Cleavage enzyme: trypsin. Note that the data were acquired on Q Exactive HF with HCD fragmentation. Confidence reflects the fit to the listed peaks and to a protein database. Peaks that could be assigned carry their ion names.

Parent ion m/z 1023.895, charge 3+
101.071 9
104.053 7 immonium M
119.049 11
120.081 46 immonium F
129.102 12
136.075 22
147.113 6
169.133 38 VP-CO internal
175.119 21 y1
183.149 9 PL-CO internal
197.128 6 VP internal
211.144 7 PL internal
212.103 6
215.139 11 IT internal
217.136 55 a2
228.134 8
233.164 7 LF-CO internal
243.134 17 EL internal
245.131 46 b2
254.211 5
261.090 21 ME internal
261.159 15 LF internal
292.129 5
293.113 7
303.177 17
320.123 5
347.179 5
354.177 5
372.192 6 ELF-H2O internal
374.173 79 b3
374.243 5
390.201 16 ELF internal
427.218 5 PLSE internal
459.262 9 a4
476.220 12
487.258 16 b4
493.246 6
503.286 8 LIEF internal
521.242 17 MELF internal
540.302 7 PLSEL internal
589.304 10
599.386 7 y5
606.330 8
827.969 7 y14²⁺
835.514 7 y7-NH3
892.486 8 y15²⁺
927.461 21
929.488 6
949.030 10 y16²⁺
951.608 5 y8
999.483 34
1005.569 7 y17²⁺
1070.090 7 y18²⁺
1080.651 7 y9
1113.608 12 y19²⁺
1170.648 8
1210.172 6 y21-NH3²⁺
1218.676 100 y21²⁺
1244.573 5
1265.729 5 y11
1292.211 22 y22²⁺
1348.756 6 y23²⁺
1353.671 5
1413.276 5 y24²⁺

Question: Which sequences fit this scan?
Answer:
1) LMELFPLSELIEFLEANEVPRPITLR - 0.99

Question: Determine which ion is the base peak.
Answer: The signal at m/z 1218.676 corresponds to y21²⁺, namely the last 21 residues (PLSELIEFLEANEVPRPITLR), charge 2+.